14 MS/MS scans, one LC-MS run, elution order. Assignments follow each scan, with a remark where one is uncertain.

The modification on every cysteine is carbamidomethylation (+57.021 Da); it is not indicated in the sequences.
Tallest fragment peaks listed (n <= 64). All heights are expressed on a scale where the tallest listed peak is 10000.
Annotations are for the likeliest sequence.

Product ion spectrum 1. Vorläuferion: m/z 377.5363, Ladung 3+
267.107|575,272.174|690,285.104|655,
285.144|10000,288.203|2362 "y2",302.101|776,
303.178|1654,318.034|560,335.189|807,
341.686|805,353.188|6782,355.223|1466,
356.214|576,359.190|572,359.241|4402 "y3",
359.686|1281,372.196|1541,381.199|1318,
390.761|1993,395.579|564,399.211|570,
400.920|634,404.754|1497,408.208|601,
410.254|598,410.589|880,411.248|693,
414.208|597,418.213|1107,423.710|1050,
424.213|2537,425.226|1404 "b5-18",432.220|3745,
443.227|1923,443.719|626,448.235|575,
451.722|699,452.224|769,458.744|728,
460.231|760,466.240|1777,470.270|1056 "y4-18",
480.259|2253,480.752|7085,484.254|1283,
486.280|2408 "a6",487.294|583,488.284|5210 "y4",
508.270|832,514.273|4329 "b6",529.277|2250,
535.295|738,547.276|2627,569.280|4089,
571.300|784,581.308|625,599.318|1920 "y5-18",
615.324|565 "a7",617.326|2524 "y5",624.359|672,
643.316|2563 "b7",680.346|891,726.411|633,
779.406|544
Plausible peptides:
* GRAGTAEEALR 75%
* other 25%

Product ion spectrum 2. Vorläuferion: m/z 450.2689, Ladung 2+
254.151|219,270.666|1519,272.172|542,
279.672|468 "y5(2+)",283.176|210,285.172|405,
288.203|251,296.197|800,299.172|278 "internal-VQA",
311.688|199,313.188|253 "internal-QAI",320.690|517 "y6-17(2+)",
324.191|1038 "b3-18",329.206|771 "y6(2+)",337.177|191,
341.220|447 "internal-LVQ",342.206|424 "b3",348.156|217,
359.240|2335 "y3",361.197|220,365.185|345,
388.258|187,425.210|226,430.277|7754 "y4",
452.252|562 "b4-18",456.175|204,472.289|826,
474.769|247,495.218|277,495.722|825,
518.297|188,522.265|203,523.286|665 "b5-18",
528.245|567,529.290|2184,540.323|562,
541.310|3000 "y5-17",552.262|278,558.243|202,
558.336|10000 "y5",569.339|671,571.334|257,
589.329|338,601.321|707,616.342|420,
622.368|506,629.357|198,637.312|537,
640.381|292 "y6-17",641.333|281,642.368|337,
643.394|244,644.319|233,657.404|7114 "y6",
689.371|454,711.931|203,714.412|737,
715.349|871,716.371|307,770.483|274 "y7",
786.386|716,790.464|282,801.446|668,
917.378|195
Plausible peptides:
* ELVQAIAR 90%
Mods: none | Monoisotopic mass: 898.5236 Da | Error: -0.4 ppm | Intensity explained: 63% | Cleavages seen: 5 of 7
Further peaks fit a co-eluting peptide: LAADPAWR/2 at m/z 450.24, with y2 361.20, y4 529.29, y5 644.32, y6 715.35, y7 786.39

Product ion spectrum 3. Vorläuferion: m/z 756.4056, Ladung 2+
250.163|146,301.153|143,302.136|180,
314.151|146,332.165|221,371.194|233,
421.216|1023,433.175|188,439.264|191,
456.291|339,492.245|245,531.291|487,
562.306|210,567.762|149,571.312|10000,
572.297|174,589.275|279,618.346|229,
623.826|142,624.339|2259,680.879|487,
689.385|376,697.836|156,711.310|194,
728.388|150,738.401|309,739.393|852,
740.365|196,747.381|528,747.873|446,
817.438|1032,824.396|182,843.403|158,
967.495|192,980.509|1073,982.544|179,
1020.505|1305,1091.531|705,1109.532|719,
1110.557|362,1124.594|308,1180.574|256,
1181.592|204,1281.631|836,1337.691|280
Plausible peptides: no confident match

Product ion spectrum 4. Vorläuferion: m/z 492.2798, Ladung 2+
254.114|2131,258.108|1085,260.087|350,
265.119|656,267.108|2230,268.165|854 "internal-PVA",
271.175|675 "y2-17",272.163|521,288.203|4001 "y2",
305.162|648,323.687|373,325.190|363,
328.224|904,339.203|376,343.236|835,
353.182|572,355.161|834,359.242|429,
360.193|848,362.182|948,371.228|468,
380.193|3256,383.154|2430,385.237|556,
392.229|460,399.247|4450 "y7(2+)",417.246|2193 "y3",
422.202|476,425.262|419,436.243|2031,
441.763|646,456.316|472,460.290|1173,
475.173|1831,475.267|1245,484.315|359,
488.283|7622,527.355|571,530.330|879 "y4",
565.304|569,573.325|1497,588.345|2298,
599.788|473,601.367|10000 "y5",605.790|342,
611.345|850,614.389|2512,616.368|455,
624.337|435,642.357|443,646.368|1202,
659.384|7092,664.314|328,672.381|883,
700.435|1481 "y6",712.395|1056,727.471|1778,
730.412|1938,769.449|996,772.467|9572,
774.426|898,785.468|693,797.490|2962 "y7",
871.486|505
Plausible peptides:
* GEPVALELR 98%
Mods: none | Monoisotopic mass: 982.5447 Da | Error: +0.3 ppm | Intensity explained: 27% | Cleavages seen: 6 of 8

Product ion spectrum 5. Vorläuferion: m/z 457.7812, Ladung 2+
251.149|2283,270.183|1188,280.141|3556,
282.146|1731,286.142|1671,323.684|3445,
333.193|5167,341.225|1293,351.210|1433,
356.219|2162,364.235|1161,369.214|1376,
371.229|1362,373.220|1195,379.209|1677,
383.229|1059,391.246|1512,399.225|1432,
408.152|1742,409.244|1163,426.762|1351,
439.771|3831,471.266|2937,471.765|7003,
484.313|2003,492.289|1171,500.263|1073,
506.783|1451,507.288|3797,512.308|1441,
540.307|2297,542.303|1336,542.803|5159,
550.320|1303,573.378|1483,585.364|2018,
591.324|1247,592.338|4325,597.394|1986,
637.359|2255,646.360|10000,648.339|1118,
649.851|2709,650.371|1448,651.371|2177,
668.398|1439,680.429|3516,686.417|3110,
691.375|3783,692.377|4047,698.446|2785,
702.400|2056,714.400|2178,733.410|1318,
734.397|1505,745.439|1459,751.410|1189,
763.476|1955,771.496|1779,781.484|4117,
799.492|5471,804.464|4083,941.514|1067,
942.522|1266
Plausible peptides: unidentified

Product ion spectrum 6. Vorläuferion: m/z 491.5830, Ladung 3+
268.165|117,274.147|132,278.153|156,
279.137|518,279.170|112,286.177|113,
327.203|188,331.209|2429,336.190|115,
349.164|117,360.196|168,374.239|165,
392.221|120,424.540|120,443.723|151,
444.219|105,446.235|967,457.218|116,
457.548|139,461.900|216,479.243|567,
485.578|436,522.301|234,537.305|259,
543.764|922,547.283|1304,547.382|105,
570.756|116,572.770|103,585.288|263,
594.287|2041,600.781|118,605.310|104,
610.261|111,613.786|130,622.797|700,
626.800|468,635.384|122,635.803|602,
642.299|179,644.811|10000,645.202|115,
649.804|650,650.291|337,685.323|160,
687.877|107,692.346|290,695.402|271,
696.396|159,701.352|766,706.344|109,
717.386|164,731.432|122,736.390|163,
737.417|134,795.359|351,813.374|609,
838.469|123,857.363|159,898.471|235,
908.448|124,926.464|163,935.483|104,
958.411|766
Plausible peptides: unidentified

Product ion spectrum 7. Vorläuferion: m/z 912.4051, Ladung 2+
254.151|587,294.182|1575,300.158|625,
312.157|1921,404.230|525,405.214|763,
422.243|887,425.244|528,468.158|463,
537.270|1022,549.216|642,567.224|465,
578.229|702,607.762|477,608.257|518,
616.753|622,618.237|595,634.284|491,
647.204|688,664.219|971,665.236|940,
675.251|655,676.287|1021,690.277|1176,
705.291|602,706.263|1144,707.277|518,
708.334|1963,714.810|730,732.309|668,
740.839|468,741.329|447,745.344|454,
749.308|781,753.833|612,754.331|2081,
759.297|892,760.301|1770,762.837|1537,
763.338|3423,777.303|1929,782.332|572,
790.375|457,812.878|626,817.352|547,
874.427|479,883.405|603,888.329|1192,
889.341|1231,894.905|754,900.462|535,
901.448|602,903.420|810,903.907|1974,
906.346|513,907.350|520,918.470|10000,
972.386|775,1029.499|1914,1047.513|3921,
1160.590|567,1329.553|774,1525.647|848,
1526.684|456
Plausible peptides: no reliable match

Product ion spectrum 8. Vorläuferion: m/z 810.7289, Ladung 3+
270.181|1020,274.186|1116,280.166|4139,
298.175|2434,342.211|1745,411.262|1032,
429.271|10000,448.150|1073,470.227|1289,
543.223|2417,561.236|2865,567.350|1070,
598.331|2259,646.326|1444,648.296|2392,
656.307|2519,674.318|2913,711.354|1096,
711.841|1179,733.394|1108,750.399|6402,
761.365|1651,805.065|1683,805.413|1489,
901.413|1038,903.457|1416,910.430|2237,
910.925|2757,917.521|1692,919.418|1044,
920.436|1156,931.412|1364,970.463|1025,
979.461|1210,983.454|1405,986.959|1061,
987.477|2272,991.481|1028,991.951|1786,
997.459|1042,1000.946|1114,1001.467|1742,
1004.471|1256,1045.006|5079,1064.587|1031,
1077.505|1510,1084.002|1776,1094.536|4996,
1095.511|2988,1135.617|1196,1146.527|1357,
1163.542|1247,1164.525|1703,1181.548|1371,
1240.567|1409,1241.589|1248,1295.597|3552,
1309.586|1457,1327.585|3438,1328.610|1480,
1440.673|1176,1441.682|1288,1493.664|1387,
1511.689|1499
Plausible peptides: unknown

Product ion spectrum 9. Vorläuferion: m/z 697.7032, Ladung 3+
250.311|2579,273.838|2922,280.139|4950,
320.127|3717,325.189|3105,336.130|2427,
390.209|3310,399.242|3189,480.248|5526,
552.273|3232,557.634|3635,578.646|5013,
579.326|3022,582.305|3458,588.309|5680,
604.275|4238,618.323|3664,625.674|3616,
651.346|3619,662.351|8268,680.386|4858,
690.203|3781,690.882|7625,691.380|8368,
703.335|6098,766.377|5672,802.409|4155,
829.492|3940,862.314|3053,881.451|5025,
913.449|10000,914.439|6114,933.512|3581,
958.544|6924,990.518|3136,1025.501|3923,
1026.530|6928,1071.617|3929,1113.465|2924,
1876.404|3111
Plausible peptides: no reliable match

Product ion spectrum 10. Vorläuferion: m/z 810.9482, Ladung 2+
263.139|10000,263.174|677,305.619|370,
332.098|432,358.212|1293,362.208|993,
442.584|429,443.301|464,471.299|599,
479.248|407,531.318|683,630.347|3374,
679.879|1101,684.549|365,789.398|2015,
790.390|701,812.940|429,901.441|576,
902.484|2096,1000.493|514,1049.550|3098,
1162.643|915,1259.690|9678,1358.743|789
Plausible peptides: no peptide assigned

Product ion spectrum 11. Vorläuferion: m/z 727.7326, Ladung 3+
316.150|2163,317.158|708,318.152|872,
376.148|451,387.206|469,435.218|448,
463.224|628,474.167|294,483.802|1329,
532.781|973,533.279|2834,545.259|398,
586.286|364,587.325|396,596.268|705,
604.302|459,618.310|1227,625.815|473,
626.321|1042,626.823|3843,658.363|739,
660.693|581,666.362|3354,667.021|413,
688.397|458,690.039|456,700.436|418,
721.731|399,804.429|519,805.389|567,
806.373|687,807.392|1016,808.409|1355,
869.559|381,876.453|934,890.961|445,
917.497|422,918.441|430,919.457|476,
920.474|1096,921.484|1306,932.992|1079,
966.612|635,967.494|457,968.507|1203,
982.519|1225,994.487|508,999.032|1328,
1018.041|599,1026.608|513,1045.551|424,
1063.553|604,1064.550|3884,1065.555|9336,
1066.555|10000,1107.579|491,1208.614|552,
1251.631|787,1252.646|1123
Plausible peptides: unassigned

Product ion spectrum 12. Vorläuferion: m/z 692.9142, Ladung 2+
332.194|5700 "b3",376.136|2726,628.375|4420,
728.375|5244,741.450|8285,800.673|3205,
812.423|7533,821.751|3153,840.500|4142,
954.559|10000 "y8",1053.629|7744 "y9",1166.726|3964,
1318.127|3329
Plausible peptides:
* FIAVLVPELVER 60%
* other 40%

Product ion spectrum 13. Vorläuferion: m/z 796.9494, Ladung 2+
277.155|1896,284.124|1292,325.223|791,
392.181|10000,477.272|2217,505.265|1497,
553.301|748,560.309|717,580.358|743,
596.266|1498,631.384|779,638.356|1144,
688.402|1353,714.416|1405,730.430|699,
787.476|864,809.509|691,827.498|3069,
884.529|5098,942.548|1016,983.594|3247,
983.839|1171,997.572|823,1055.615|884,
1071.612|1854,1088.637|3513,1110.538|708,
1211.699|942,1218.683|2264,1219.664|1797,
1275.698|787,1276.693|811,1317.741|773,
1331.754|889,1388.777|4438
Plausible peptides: not identified

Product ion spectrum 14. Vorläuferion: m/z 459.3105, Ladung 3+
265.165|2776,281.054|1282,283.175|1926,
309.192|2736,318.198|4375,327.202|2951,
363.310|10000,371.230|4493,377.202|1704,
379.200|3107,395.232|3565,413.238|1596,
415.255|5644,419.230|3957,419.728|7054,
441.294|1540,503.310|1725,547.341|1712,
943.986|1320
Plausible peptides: not identified

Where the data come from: The sample material stems from Myxococcus xanthus DK 1622. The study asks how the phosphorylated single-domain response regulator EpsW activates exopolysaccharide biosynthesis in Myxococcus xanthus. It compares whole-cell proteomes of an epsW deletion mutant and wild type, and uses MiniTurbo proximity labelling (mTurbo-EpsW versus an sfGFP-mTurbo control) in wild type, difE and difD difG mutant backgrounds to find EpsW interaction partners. The peptides come from proteins digested with trypsin. For these measurements the instrument was Orbitrap Exploris 480 and fragmentation was done by HCD.